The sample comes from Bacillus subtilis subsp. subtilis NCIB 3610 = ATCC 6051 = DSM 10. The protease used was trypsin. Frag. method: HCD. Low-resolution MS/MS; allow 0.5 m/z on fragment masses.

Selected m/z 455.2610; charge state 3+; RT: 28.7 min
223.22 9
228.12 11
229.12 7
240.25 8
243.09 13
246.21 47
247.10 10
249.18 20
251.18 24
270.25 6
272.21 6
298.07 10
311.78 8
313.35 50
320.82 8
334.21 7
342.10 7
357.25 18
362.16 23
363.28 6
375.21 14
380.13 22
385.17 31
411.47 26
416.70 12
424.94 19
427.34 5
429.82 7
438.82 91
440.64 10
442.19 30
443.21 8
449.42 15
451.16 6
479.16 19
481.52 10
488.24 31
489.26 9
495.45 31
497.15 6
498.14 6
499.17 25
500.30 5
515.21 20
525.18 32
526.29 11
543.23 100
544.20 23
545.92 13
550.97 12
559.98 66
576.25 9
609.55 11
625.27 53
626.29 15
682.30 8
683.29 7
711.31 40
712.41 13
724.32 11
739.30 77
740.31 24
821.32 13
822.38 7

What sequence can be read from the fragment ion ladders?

The precursor at m/z 455.2610 with charge 3+ has a neutral mass of 1362.761 Da.

y-ion ladder, read starting at the C-terminus, from H2O plus a proton (19.018):
y2 246.21: +227.19 = perhaps A + R, or K/Q + V, or L/I + N (order unknown)
y3 375.21: +129.00 = E
y4 488.24: +113.03 = L/I
y5 625.27: +137.03 = H
y6 724.32: +99.05 = V
Remainder from the last y ion to MH+: 639.45 = residues left unassigned

b ladder, starting at 1.007 for a proton, read from the N-terminus:
b2 270.25: +269.24 = perhaps L/I + R (order unknown)
b3 385.17: +114.92 = D
b4 442.19: +57.02 = G
b5 543.23: +101.04 = T
b7 739.30: +196.07 = perhaps P + V (order unknown)

b 543.23 plus y 724.32 differs from the neutral mass plus two protons by 97.23 = P

The steps fix <gap 269.24>DGTPVHLE<gap 227.19>, where a mass stands for residues that they leave open. I and L are not distinguished.

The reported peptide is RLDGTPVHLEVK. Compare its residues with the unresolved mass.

The gap of 269.24 is RL, calculated 269.185.
The gap of 227.19 is VK, calculated 227.163.
Peptide mass: 1362.762 Da (calculated).

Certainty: 0.99
Ion assignments: 543.23 is b5, 438.82 is b8++, 739.30 is b7, 559.98 is b10++, 625.27 is y5, 313.35 is y5++, 246.21 is y2, 525.18 is b5-H2O, 385.17 is b3, 495.45 is b9++, 488.24 is y4, 442.19 is b4, 411.47 is y7++, 740.31 is b7 13C, 544.20 is b5 13C, 515.21 is a5, 357.25 is a3 or y3-H2O, 626.29 is y5 13C, 449.42 is precursor-H2O+++, 375.21 is y3, 228.12 is y2-H2O, 526.29 is b5-H2O 13C, 724.32 is y6, 609.55 is b11++, 489.26 is y4 13C, 443.21 is b4 13C, 311.78 is b6-H2O++, 320.82 is b6++, 429.82 is b8-H2O++, 270.25 is b2, 272.21 is b5++